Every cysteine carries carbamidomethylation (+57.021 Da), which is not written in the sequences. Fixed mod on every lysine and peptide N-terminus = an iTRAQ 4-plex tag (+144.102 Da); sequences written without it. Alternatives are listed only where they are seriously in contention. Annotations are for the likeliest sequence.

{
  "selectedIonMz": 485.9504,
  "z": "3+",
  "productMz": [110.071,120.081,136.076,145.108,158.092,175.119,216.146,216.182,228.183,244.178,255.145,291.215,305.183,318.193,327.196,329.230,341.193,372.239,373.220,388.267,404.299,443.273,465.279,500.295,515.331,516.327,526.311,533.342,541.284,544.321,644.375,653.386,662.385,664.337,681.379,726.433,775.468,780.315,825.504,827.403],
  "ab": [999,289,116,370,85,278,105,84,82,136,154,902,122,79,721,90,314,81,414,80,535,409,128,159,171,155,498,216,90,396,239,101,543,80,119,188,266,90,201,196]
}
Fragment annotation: 291.215 (y1); 404.299 (y2); 533.342 (y3); 662.385 (y4); 775.468 (y5); 216.146 (b1); 329.230 (b2); 443.273 (b3); 544.321 (b4); 681.379 (b5); 341.193 (b5^2); 515.331 (y3-H2O); 644.375 (y4-H2O); 526.311 (b4-H2O); 516.327 (a4); 653.386 (a5); 110.071 (H immonium); 145.108 (tag ion)
Best hit: ALNTHIEELK - confident, 99%
Precursor error: -2.9 ppm
Matched intensity: 63%
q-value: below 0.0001
Protein: Regulator of microtubule dynamics protein 2 (Rmdn2, Q8BSE0)
Measured neutral mass: 1454.829 Da
Order not shown by the fragments: none

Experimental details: Organism: Mus musculus. The sample: material: sperm; itraq mix: Cmtm4 knockout and wild type. Protein digestion was performed with trypsin. What were the spectra measured on? Q Exactive.